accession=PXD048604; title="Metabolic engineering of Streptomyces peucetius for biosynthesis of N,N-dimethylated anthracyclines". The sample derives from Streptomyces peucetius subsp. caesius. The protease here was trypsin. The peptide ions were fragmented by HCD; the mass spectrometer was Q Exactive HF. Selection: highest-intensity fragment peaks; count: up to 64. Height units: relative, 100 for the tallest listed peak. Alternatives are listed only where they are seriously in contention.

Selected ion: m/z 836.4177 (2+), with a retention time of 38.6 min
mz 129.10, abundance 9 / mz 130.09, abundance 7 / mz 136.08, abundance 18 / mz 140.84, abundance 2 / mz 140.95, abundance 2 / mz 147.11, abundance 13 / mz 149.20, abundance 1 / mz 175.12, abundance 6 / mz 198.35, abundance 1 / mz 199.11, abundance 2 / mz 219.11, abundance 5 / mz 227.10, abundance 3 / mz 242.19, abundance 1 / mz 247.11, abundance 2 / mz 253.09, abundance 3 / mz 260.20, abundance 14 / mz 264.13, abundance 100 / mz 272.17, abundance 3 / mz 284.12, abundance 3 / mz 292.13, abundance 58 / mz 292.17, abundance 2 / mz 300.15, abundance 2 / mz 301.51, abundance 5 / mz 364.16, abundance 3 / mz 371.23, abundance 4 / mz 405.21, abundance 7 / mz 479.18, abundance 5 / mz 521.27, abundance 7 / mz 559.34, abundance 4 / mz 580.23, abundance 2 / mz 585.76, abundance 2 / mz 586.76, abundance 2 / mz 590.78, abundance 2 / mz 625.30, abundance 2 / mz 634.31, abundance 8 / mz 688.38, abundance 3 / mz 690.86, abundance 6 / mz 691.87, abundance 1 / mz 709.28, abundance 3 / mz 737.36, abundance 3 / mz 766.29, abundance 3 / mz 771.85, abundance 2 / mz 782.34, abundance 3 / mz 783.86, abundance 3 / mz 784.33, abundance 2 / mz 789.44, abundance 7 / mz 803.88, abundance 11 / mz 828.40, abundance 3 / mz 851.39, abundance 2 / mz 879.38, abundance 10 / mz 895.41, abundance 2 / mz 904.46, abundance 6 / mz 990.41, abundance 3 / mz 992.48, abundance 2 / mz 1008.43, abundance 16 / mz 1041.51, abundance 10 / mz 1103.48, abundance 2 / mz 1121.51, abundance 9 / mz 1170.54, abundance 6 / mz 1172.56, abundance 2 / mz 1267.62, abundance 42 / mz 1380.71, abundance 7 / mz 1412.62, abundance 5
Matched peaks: 147.11 (y1+) | 260.20 (y2+) | 559.34 (y5+) | 688.38 (y6+) | 789.44 (y7+) | 904.46 (y8+) | 1041.51 (y9+) | 521.27 (y9++) | 1170.54 (y10+) | 1267.62 (y11+) | 634.31 (y11++) | 1380.71 (y12+) | 690.86 (y12++) | 292.13 (b2+) | 405.21 (b3+) | 585.76 (b10++) | 1412.62 (b12+) | 129.10 (y1-H2O+) | 130.09 (y1-NH3+) | 242.19 (y2-H2O+) | 371.23 (y3-H2O+) | 625.30 (y11-H2O++) | 264.13 (a2+) | 199.11 (int PE-CO) | 227.10 (int PE) | 253.09 (int HD) | 300.15 (int EGL) | 364.16 (int PEH) | 479.18 (int PEHD) | 580.23 (int PEHDT) | 709.28 (int PEHDTE) | 136.08 (imm Y)
Peptide: [Carbamidomethyl]-AYLPEHDTEGLEIK
Estimated confidence: favoured, 65%
Competing matches: none close